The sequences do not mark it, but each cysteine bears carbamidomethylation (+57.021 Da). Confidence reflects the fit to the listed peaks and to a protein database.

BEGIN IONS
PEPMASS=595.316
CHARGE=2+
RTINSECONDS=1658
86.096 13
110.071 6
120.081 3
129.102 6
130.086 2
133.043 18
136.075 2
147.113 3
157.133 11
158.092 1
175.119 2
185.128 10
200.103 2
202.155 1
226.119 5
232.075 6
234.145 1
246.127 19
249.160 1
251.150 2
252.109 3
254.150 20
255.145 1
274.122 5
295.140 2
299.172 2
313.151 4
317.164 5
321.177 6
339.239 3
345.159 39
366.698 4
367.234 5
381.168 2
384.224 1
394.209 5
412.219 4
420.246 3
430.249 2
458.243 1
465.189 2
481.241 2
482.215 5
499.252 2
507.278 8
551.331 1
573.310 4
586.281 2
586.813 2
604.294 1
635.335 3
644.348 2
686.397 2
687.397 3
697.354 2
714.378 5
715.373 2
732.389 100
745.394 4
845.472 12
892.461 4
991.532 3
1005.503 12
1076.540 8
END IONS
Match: IACIPQSVSSK
How sure: very strong, 99%
Elemental formula: C50H88N14O17S; Theoretical neutral mass: 1188.6173 Da; Matched intensity: 76%; Cleavages seen: 10 of 10; Order taken from the database: none
Marked peaks: 147.113: y1, 234.145: y2, 321.177: y3, 420.246: y4, 507.278: y5, 635.335: y6, 732.389: y7, 366.698: y7(2+), 845.472: y8, 1005.503: y9, 1076.540: y10, 185.128: b2, 345.159: b3, 458.243: b4, 129.102: y1-18, 130.086: y1-17, 714.378: y7-18, 157.133: a2, 317.164: a3, 430.249: a4, 226.119: PQ internal, 232.075: AC internal, 246.127: CI-28 internal, 274.122: CI internal, 295.140: PQS-18 internal, 313.151: PQS internal, 412.219: PQSV internal, 499.252: PQSVS internal, 586.281: PQSVSS internal, 86.096: imm L/I, 133.043: imm C(cam)
Further peaks fit a co-eluting peptide: QAVFTAAAQAGR, charge 2, m/z 595.82; its peaks: 175.119: y1, 200.103: b2, 299.172: b3, 573.310: y6, 644.348: y7, 745.394: y8, 892.461: y9, 991.532: y10

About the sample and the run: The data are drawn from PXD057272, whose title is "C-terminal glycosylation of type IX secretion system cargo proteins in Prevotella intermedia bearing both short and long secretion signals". The specimen is from Prevotella intermedia ATCC 25611 = DSM 20706. The sample: strain: ATCC 25611; medium: brain-heart infusion and tryptic soy broth with hemin, vitamin K and cysteine; time: 24 h growth. Protease for the digest: trypsin. MS instrument: Orbitrap Fusion Lumos.